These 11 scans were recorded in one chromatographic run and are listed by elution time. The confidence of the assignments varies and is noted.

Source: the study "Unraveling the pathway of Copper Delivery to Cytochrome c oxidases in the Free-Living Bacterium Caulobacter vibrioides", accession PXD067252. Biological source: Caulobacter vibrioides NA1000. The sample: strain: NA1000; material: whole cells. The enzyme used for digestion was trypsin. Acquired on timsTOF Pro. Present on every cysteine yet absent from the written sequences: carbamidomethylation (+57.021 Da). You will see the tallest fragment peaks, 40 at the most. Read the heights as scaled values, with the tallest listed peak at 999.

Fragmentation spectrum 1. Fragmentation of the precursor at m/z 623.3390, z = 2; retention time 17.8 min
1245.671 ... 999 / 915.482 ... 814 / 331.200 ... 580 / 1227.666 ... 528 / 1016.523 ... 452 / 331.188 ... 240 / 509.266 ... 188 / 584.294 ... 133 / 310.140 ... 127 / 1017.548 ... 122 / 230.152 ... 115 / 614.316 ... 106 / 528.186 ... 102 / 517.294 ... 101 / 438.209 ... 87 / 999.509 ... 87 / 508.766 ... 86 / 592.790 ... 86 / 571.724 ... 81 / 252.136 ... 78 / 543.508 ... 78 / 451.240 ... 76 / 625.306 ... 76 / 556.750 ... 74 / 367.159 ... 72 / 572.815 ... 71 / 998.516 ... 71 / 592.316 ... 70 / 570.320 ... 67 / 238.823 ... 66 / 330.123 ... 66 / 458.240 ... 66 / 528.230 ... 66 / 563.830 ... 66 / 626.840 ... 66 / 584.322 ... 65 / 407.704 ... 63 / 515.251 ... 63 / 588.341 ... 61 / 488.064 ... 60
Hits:
1. TKTPTEAEIAGK - fairly confident
Ion assignments:
b2	230.15
b3	331.20
y9++	458.24
y10++	508.77
y5	517.29
internal PTEAE	528.23
y6-H2O	570.32
y11++	572.82
y6	588.34
y9	915.48
y10-H2O	998.52
y10-NH3	999.51
y10	1016.52
parent	1245.67

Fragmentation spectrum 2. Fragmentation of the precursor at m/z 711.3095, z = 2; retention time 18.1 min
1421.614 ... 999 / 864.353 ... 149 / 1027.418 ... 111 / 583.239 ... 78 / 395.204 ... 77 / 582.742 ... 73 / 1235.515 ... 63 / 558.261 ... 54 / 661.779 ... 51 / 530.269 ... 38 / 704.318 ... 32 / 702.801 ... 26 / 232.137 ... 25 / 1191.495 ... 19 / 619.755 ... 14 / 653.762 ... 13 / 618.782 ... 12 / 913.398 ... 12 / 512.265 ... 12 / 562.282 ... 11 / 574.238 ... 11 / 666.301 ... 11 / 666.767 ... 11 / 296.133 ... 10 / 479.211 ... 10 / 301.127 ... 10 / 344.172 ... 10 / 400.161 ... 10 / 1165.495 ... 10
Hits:
1. VSAHYCVEEDGR - confident
Ion assignments:
y2	232.14
internal SAH	296.13
b4	395.20
b5	558.26
y9++	582.74
y9++ isotope	583.24
y11++	661.78
parent-NH3++	702.80
y6	704.32
y7	864.35
y8	1027.42
y10	1235.52
parent	1421.61

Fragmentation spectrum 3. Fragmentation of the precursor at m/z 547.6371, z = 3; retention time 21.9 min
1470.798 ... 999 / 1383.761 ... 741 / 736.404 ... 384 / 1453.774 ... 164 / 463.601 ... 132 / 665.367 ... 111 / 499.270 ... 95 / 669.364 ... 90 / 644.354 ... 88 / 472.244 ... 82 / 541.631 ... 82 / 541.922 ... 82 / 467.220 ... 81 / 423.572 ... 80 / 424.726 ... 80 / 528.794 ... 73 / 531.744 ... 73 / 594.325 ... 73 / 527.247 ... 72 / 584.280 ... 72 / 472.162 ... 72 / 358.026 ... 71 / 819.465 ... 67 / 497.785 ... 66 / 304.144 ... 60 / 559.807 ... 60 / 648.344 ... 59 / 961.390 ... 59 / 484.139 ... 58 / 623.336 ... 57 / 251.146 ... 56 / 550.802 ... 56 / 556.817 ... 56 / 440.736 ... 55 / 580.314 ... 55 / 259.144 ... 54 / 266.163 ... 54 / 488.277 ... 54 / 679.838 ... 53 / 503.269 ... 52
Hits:
1. GISPHRPNLNTGLHK - fairly confident
Ion assignments:
y2-H2O	266.16
y9-H2O++	488.28
parent-H2O+++	541.63
b11++	594.33
y6	669.36
y12	1383.76
y13-NH3	1453.77
y13	1470.80

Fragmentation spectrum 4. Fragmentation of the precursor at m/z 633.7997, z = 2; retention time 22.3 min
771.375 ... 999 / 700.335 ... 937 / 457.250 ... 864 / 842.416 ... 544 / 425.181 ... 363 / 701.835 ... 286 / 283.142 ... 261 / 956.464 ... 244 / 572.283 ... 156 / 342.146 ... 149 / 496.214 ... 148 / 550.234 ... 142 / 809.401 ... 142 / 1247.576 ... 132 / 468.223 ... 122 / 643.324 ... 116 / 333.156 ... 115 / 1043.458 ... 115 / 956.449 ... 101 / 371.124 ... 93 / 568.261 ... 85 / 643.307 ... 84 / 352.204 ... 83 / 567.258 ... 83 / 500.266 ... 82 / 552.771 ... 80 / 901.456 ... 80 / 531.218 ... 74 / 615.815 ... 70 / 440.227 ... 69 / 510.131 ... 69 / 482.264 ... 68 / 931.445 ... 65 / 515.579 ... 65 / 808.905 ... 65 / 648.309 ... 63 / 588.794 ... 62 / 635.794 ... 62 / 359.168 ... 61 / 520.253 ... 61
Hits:
1. YFNAAGADPQGR - confident
Ion assignments:
a2	283.14
internal FNA	333.16
b3	425.18
y4-NH3	440.23
y4	457.25
a4	468.22
b4	496.21
b5-NH3	550.23
b5	567.26
y5	572.28
y6	643.31
y7	700.34
y8	771.38
y9	842.42
y10	956.45

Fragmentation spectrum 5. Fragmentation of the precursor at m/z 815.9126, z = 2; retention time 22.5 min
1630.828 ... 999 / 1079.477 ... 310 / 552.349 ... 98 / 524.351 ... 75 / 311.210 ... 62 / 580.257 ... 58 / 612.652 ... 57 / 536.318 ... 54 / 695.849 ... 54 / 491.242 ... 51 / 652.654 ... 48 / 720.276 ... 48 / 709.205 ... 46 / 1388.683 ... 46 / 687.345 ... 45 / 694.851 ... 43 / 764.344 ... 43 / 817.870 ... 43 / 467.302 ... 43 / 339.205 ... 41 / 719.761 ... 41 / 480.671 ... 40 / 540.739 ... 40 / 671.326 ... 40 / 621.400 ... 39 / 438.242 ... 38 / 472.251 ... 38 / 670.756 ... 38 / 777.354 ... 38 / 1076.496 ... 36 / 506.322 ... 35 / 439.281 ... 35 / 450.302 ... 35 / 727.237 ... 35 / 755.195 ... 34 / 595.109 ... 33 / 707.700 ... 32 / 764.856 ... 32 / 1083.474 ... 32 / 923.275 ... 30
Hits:
1. NKPVLPPPGGPDDGDR - tentative
Ion assignments:
b5	552.35
y14++	694.85
y11	1079.48
y14	1388.68
parent	1630.83

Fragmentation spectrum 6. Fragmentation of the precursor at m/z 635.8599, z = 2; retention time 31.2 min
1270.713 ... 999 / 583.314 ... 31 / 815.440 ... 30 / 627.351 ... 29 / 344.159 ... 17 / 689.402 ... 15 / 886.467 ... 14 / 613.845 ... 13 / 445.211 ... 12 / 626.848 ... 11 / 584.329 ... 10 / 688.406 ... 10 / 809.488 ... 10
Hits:
1. RLTPDLLTGER - tentative
Ion assignments:
y3-NH3	344.16
y4-NH3	445.21
b5	583.31
parent-H2O++	626.85
parent-NH3++	627.35
y6	688.41
b7	809.49
parent	1270.71

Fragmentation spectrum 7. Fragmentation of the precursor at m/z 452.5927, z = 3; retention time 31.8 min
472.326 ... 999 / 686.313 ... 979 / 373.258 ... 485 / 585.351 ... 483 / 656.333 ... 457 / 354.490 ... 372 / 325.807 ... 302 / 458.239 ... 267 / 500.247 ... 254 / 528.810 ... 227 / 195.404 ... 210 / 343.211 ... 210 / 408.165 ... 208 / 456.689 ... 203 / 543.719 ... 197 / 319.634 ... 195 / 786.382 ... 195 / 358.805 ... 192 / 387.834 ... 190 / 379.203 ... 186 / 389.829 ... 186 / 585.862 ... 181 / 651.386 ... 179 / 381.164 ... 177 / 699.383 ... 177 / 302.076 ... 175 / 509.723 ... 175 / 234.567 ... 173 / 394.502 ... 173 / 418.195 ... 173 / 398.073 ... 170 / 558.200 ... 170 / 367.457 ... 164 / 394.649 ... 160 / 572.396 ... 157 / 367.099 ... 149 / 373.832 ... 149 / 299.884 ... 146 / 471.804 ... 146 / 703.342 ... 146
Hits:
1. GELDRDVVVVVR - fairly confident
Ion assignments:
y3	373.26
y4	472.33
internal LDRD	500.25
y9++	528.81
y10++	585.35
b6	686.31

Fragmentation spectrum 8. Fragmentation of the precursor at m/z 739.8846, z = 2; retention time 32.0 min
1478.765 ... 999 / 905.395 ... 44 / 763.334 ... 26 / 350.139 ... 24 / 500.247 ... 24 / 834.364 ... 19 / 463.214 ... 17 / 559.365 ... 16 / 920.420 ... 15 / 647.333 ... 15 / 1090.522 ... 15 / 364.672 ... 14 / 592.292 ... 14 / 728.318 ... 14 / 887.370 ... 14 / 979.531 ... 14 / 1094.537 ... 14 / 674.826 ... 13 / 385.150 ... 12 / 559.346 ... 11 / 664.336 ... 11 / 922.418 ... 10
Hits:
1. LRDDGFSEAVLTR - fairly confident
Ion assignments:
b4	500.25
y5	559.37
y12-NH3++	674.83
b8	920.42
y9	979.53
b10	1090.52
y10	1094.54
parent	1478.77

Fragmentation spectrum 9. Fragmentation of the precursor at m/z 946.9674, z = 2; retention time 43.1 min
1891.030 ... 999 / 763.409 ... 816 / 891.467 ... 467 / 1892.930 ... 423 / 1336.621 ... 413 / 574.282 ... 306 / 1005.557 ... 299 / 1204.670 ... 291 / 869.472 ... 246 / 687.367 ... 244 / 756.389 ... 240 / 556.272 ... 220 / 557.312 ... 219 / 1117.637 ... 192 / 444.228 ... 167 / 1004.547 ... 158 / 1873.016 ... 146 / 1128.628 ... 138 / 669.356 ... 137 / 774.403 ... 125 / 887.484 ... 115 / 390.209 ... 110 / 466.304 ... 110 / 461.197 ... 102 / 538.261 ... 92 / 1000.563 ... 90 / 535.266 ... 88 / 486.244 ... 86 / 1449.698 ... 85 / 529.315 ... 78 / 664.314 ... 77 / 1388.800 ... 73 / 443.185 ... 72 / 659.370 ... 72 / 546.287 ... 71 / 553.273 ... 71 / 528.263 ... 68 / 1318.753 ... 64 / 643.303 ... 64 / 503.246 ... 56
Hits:
1. VLACLPEDFALECVTR - fairly confident
Ion assignments:
b4	444.23
a5	529.32
y4	535.27
b5	557.31
y5	664.31
y11	1336.62
y12	1449.70
parent	1892.93
Likely co-fragmented peptide: LSGSSAALSIIQPLYTGGR/2 at m/z 946.02, with y4 390.21, b6 503.25, y5 553.27, b7 574.28, b8 687.37, y7 763.41, b9 774.40, b10 887.48, y8 891.47, b11 1000.56, y9 1004.55, y10 1117.64, b12 1128.63, y11 1204.67

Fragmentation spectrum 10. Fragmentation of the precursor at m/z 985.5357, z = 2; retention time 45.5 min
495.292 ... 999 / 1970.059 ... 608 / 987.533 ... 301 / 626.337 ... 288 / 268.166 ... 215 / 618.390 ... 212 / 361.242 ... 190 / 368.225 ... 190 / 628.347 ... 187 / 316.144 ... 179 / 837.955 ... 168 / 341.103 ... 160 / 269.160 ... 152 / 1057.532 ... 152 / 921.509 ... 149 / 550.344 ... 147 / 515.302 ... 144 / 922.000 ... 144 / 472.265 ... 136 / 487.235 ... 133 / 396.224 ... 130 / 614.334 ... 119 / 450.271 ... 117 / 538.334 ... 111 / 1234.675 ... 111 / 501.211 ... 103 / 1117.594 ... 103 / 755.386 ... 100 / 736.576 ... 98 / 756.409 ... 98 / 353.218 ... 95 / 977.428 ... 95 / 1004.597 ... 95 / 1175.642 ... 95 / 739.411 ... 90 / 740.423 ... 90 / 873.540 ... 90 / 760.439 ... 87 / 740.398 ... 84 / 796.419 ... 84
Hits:
1. GAPAVVMLGGDEIAAGTVTIK - fairly confident
Ion assignments:
internal PAV	268.17
y3	361.24
b5	396.22
b6	495.29
y6	618.39
b7	626.34
b8	739.41
y9	873.54
y19++	921.51
y11	1117.59
parent	1970.06

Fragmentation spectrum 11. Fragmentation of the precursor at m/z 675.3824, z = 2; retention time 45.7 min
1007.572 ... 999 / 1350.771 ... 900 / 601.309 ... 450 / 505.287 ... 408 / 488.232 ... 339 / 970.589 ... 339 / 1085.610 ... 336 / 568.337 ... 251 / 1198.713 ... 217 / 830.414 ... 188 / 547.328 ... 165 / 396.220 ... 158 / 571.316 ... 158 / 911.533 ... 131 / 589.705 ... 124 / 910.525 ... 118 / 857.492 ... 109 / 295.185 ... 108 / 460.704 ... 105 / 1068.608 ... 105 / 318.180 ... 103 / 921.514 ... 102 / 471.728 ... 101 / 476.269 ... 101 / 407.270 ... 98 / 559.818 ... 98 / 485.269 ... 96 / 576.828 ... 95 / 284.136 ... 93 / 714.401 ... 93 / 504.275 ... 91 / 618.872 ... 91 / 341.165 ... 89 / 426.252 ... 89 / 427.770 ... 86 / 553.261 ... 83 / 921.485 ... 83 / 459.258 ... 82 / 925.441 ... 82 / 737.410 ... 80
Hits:
1. DVKPWGFILFK - confident
Ion assignments:
internal GFI	318.18
y3	407.27
internal PWGF	488.23
y9-NH3++	559.82
y9++	568.34
internal PWGFIL	714.40
b7	830.41
y7	910.53
y7 isotope	911.53
y8	1007.57